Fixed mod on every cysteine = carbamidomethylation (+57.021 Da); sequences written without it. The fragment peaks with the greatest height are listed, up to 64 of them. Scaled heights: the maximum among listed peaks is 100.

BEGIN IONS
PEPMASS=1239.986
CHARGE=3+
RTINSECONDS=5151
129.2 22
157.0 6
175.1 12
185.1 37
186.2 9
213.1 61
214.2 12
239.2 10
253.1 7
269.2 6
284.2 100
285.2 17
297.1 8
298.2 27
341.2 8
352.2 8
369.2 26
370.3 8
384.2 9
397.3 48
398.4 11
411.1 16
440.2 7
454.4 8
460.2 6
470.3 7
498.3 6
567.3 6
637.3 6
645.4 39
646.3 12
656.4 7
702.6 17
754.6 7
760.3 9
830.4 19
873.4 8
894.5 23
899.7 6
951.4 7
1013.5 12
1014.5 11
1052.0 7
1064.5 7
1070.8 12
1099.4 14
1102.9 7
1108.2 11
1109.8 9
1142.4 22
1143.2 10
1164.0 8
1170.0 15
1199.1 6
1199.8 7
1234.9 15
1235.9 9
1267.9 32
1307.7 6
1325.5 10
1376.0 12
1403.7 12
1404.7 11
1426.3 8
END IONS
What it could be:
- VLALLGDSVTTDHISPAGAIKPGTPAAQYLDANGVER: highly likely
PTMs: none; Elemental formula: C163H265N45O54; Bond coverage: 12 of 36; Protein's organism: Mycolicibacterium smegmatis; Observed mass: 3716.936 Da
Explained peaks: b3 284.2 | b2 213.1 | b4 397.3 | y6 645.4 | a2 185.1 | y23^2+ 1142.4 | y13^2+ 702.6 | y13 1403.7 | y6 isotope 646.3 | y1 175.1 | b4 isotope 398.4 | y13 isotope 1404.7 | y7 760.3 | y8 873.4 | y24^2+ 1199.1 | y1-H2O 157.0 | b6 567.3 | y4 460.2

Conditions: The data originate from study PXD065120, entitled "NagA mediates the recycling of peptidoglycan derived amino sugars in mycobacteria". Species: Mycolicibacterium smegmatis. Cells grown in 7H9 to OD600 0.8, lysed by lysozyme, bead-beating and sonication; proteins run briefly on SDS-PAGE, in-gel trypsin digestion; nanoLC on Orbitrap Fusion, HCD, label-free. Experimental condition: material: whole cells; medium: Middlebrook 7H9; time: mid-exponential phase (OD600 0.8); genotype: nagA deletion mutant. Proteolysis was carried out with trypsin. The mass spectrometer was Orbitrap Fusion. Low-resolution MS/MS; allow 0.5 m/z on fragment masses.